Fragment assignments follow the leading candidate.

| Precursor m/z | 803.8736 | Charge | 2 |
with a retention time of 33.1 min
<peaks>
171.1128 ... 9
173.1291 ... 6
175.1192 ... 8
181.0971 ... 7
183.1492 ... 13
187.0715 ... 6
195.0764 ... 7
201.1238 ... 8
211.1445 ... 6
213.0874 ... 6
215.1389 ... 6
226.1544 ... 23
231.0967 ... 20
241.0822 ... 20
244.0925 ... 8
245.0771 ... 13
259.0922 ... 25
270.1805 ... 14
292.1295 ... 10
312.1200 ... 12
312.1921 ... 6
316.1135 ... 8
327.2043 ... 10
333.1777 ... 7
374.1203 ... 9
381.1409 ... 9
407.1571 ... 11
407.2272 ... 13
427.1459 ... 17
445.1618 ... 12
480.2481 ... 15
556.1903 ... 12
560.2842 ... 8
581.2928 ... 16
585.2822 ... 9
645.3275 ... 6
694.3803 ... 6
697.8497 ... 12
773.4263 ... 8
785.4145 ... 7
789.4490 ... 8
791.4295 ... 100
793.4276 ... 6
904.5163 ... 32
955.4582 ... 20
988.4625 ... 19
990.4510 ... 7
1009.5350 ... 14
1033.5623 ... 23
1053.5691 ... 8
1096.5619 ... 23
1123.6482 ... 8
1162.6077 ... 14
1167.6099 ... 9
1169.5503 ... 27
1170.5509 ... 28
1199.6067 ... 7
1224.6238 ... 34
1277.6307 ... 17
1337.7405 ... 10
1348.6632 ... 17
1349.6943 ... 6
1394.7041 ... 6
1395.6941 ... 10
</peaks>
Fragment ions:
333.1777: y3 +ADK
480.2481: y4 +F
581.2928: y5 +T
694.3803: y6 +L
791.4295: y7 +P
904.5163: y8 +L
1033.5623: y9 +E
1162.6077: y10 +E
1277.6307: y11 +D
1348.6632: y12 +A
259.0922: b2 +EE
445.1618: b4 +AD
773.4263: y7-H2O
241.0822: b2-H2O
312.1200: b3-H2O
427.1459: b4-H2O
556.1903: b5-H2O
231.0967: a2
183.1492: internal LP-CO
187.0715: internal AD
211.1445: internal LP
215.1389: internal LT
245.0771: internal DE
312.1921: internal PLT
316.1135: internal EAD
374.1203: internal DEE
645.3275: internal PLTFAD
Best hit: EEADEELPLTFADK
Probability correct: 0.90
Calculated mass: 1605.7410 Da
Intensity explained: 51%
Measured neutral mass: 1605.733 Da
Order not fixed by the main ion series: A12-K14

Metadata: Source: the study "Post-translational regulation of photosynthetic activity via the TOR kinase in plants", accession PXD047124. In terms of species, the sample is from Nicotiana benthamiana. The study asks how TOR kinase regulates the chloroplast ppGpp synthase RSH3. Proteomic runs in Nicotiana benthamiana leaves test proximity labelling of proteins by TurboID-LST8 against a TurboID-YFP control (with or without co-expressed RSH3-GFP, 30 min or 2 h biotin). They also map phosphosites on immunoprecipitated RSH3 N-terminal region-GFP after TOR inhibition with AZD-8055 or a mock control. Sample conditions: material: leaf; treatment: biotin labelling; extract: streptavidin enrichment of biotinylated proteins. The protein sample was treated with trypsin for digestion. Acquisition details: instrument Q Exactive, fragmentation HCD.